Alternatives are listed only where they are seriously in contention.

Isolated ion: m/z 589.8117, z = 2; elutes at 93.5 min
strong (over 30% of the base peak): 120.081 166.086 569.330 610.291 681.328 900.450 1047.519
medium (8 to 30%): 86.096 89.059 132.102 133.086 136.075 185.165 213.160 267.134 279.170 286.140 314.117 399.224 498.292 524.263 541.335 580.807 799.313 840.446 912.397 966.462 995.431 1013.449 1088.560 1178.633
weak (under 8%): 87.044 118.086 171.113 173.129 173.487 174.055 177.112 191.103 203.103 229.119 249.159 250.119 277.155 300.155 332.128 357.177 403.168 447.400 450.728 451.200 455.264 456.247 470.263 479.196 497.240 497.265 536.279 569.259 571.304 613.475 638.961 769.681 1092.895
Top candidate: VLGEVAPSM(+15.99)FL (99%)
Modifications: oxidation on M9
Error: +3.0 ppm
Matched intensity: 63%
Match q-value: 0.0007
Precursor neutral mass: 1177.609 Da
Annotated peaks: y5 610.291, F immonium 120.081, b9 900.450, y6 681.328, b6 569.330, b10 1047.519, L/I immonium 86.096, y2 279.170, a2 185.165, b5 498.292, b4 399.224, b2 213.160, internal GEV 286.140, a6 541.335, internal PSM(+15.99)-H2O 314.117, y1 132.102, y9 966.462, precursor-H2O++ 580.807, internal PSM(+15.99) 332.128, internal PSM(+15.99)F 479.196, internal LGE 300.155, internal GEVA 357.177, internal APSM(+15.99) 403.168, internal LG 171.113, internal EV 229.119

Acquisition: Sample origin: Homo sapiens. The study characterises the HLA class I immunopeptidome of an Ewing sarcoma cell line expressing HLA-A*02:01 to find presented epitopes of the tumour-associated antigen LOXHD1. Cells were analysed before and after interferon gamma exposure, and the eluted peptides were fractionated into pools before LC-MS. Sample details: run type: fraction series; strain: SK-N-MC expressing HLA-A*02:01; material: cells; health: Ewing sarcoma; treatment: untreated; extract: HLA class I peptides (bb7.2 immunoprecipitation); fraction: 8. Note that the peptides were measured with no protease digestion. Instrument: Orbitrap Fusion.